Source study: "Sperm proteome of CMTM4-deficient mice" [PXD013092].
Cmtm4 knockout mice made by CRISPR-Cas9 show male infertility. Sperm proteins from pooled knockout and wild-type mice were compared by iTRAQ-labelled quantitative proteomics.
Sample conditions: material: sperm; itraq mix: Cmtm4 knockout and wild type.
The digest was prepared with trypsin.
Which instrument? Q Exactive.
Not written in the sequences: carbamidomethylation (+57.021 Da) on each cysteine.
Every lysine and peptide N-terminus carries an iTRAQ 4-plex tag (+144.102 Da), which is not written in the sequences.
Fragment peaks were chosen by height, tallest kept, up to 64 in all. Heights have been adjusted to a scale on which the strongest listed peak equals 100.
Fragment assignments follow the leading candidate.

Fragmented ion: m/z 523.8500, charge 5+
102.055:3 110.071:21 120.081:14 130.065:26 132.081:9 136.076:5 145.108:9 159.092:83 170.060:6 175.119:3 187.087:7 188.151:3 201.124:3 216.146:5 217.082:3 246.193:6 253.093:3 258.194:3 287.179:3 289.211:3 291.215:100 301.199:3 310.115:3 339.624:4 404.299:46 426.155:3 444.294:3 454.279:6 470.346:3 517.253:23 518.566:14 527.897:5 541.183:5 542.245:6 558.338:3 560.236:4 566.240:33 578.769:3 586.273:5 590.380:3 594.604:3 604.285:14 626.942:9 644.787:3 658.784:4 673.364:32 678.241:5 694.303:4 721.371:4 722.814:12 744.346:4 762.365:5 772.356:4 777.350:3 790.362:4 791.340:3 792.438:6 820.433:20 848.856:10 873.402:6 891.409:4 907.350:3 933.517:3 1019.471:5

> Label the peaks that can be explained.
ion	m/z
y1	291.215
y2	404.299
y3	590.380
b1	216.146
b3	517.253
b4	604.285
b5	790.362
b6	891.409
b7	1019.471
b8^2	578.769
b9^2	658.784
b10^2	694.303
b11^2	722.814
b12^2	791.340
b12^3	527.897
b13^2	848.856
b13^3	566.240
y3-NH3^2	287.179
b4-H2O	586.273
b5-H2O	772.356
b6-H2O	873.402
a1	188.151
a5	762.365
internal-LS	201.124
internal-SE	217.082
internal-HD	253.093
internal-GHD	310.115
internal-QHC	426.155
imm. E	102.055
imm. H	110.071
imm. W	159.092
cleaved tag	145.108

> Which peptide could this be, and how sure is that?
#1 AWDSWTQHCAGHDLSEWLK (0.99)

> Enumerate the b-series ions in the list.
b1, b3, b4, b5, b6, b7, b8, b9, b10, b11, b12 and b13.

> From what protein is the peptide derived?
Sperm acrosome-associated protein 5 (Spaca5, A2AE20), residues 127 to 145.

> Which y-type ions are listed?
y1, y2 and y3.

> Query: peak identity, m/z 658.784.
The identity of the m/z 658.784 peak is b9^2: the first 9 residues (AWDSWTQHC), charge 2+.